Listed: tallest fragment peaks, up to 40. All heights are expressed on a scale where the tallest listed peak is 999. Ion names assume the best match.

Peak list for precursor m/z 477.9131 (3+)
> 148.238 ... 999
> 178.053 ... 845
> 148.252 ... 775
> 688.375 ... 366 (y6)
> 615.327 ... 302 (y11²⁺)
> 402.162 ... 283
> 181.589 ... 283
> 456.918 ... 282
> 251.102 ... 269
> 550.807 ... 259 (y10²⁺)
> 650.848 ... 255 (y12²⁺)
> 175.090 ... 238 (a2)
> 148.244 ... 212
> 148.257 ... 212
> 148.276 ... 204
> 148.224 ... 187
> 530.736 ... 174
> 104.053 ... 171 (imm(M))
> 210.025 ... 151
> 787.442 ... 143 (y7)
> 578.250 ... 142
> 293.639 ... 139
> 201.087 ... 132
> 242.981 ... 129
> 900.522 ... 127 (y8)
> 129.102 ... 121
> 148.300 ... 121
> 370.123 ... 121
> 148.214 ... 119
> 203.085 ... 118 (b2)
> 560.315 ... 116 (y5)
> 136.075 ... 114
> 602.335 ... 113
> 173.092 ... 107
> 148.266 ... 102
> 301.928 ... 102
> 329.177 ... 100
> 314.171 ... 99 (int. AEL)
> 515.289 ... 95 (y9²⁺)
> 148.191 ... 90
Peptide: MAEAELVQEGKAR - very high
PTMs: none; Molecular formula: C59H102N18O21S; Calculated monoisotopic mass: 1430.7188 Da; Matched intensity: 26%; From protein: Caspase-14 (CASP14, P31944); Protein positions: 213-225; Protein's organism: Homo sapiens; Observed mass: 1430.717 Da; Residues whose order the peaks leave open: E9-R13

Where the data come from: Enzyme: trypsin. Data were collected on Orbitrap Eclipse.